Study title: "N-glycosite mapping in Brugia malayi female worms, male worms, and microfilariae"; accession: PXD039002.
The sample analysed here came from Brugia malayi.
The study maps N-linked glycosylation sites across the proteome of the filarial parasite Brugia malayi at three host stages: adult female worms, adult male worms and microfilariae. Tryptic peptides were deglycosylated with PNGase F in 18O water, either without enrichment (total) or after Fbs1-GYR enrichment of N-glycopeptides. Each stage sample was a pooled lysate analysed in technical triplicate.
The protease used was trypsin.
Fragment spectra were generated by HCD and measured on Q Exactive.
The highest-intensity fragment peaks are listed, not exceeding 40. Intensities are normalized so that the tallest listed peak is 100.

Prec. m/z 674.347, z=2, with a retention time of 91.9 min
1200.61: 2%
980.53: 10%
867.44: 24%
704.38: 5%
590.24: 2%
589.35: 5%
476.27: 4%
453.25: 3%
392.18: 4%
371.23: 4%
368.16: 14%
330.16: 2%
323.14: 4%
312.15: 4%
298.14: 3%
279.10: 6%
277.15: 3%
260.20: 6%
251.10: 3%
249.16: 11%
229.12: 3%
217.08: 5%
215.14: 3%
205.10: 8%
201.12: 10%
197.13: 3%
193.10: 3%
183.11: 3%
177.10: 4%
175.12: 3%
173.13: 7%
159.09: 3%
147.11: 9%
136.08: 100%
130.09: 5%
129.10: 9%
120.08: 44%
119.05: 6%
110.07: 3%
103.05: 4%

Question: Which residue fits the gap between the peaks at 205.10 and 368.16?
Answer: The observed gap, 163.06, agrees with the residue mass of tyrosine (Y), 163.06.

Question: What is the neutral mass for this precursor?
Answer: With 1.00728 as the proton mass, (m/z − 1.00728) × 2 = 1346.679 Da.

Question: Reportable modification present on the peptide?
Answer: No modification to report.

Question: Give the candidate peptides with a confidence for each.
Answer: FGYIYDLSEIK - 99%

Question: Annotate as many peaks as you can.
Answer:
m/z 120.08: immonium F
m/z 129.10: y1-H2O
m/z 130.09: y1-NH3
m/z 136.08: immonium Y
m/z 147.11: y1
m/z 173.13: internal LS-CO
m/z 177.10: a2
m/z 183.11: internal LS-H2O
m/z 201.12: internal LS
m/z 205.10: b2
m/z 217.08: internal SE
m/z 229.12: internal DL
m/z 249.16: internal YI-CO
m/z 251.10: internal YD-CO
m/z 260.20: y2
m/z 277.15: internal YI
m/z 279.10: internal YD
m/z 312.15: internal LSE-H2O
m/z 330.16: internal LSE
m/z 368.16: b3
m/z 371.23: y3-H2O
m/z 392.18: internal IYD
m/z 476.27: y4
m/z 589.35: y5
m/z 704.38: y6
m/z 867.44: y7
m/z 980.53: y8
m/z 1200.61: y10

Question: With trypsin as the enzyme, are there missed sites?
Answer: None were missed.

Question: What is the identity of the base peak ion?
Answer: m/z 136.08 = immonium Y; the immonium ion of tyrosine.

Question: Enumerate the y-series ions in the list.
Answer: y1, y2, y4, y5, y6, y7, y8 and y10.